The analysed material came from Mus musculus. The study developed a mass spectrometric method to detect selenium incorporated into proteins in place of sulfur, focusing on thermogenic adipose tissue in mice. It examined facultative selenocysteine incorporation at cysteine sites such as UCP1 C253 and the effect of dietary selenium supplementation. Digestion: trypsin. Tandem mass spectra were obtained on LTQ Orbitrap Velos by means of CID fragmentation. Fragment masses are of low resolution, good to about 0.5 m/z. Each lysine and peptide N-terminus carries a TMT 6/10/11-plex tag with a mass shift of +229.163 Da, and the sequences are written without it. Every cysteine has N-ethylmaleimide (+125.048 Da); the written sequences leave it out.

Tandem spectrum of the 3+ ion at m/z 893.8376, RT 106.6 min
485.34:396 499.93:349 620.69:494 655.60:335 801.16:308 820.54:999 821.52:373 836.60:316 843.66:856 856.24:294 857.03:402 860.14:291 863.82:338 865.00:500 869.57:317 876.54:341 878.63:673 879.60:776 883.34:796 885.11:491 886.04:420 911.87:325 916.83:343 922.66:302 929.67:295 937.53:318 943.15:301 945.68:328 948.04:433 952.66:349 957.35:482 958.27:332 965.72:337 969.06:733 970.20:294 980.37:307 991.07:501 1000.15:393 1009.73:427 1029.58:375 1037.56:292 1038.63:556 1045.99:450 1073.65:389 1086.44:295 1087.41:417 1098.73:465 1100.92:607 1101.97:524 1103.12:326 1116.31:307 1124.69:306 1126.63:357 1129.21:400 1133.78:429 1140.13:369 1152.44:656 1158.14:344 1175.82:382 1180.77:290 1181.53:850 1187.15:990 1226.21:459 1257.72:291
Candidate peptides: {"ALAPTWEQLALGLEHSET(fo)VK": "60%", "ALAPTWEQLALGLEHS(fo)ETVK": "30%"}
Protein's organism: Mus musculus
Marked peaks for the first candidate:
b3	485.34
y5	820.54
y5 M+1	821.52
b6	869.57
y6	957.35
y6 M+1	958.27
b17++	1038.63
y7	1086.44
b8	1126.63
y18++	1133.78